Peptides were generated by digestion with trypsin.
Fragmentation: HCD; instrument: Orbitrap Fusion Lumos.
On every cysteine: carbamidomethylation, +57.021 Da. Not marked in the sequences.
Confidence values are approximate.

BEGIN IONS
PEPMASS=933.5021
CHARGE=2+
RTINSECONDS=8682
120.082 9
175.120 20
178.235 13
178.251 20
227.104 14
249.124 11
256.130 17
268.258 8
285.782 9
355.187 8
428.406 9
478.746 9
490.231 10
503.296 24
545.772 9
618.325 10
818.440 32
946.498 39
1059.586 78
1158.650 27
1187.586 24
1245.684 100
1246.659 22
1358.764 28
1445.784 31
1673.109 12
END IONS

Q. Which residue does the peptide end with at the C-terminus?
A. Arginine, R.

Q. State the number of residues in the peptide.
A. The peptide has 17 residues.

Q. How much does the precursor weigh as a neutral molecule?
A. Evaluating 2 × (m/z − 1.00728) gives 1864.990 Da.

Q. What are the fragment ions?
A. [(175.120, "y1 +R"), (503.296, "y4 +TQV"), (618.325, "y5 +D"), (818.440, "y7 +SL"), (946.498, "y8 +Q"), (1059.586, "y9 +L"), (1158.650, "y10 +V"), (1245.684, "y11 +S"), (1358.764, "y12 +I"), (1445.784, "y13 +S"), (256.130, "b3-H2O"), (490.231, "b5-H2O"), (249.124, "internal-TF"), (120.082, "immonium F")]

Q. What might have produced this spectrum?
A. TATFSISVLQSLDTQVR
Posterior probability: 0.99

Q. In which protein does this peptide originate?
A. RNA helicase (eif-4a3, Q9BL61), residues 77 to 93 (other genes whose proteins hold it: 1).

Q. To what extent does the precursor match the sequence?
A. Theory gives m/z 933.5020; the error is then +0.1 ppm.

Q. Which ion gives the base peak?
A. The ion at m/z 1245.684 is y11, corresponding to the last 11 residues (SVLQSLDTQVR), charge 1+.